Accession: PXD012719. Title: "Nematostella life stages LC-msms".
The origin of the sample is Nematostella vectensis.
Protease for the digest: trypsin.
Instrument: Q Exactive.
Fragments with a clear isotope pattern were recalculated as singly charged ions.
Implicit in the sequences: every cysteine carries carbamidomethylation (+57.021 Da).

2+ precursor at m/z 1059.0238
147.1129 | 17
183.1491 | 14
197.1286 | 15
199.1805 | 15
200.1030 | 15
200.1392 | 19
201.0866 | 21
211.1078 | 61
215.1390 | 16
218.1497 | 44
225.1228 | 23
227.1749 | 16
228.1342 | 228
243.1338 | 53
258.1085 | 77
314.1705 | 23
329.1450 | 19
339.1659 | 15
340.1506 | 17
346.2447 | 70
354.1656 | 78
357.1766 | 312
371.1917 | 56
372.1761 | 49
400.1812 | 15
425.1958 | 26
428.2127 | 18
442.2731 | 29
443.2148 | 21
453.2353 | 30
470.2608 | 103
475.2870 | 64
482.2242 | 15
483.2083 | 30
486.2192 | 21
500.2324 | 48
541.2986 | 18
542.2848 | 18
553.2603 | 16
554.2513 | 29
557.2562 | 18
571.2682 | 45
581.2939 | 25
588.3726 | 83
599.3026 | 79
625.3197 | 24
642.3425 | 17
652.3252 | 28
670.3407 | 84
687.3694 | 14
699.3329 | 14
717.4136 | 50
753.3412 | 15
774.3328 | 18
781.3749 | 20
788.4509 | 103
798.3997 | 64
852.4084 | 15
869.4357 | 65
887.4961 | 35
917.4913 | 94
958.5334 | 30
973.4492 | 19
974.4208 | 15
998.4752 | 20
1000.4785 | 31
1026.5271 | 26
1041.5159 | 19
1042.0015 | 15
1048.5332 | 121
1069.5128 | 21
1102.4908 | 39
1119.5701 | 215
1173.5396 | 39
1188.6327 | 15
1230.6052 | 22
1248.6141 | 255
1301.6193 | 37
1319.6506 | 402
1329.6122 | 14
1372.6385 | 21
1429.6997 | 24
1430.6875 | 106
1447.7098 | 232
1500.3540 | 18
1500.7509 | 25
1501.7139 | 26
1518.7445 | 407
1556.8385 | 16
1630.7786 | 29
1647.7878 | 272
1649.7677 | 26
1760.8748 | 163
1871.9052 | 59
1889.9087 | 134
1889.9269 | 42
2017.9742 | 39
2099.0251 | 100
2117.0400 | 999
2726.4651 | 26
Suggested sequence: VQELEAQAEAMEAELEKAK 99%
Formula: C89H149N23O34S
Matched intensity: 85%
Protein: Tropomyosin (NEMVEDRAFT_v1g237239, Q6S5G5)
Organism: Nematostella vectensis
Precursor neutral mass: 2116.033 Da
Residues whose order the peaks leave open: none
Peak identities: 147.11 -> y1; 200.10 -> int AQ; 200.14 -> a2; 201.09 -> int EA; 211.11 -> b2-NH3; 215.14 -> int EL-CO; 218.15 -> y2; 225.12 -> int EL-H2O; 228.13 -> b2; 243.13 -> int EL; 258.11 -> int QE; 314.17 -> int LEA; 329.15 -> int EAQ; 339.17 -> b3-H2O; 340.15 -> b3-NH3; 346.24 -> y3; 354.17 -> int ELE-H2O; 357.18 -> b3; 371.19 -> int QEL; 372.18 -> int ELE; 400.18 -> int EAQA; 443.21 -> int ELEA; 453.24 -> b4-NH3; 470.26 -> b4; 475.29 -> y4; 500.23 -> int QELE; 581.29 -> b5-H2O; 588.37 -> y5; 599.30 -> b5; 642.34 -> a6; 652.33 -> b6-H2O; 670.34 -> b6; 717.41 -> y6; 781.37 -> b7-NH3; 788.45 -> y7; 798.40 -> b7; 852.41 -> b8-NH3; 869.44 -> b8; 917.49 -> y8; 998.48 -> b9; 1000.48 -> y18-H2O++; 1041.52 -> a10; 1048.53 -> y9; 1069.51 -> b10; 1119.57 -> y10; 1230.61 -> y11-H2O; 1248.61 -> y11; 1319.65 -> y12; 1429.70 -> y13-H2O; 1430.69 -> y13-NH3; 1447.71 -> y13; 1501.71 -> y14-NH3; 1518.74 -> y14; 1647.79 -> y15; 1760.87 -> y16; 1871.91 -> y17-H2O; 1889.91 -> y17; 2017.97 -> y18; 2117.04 -> prec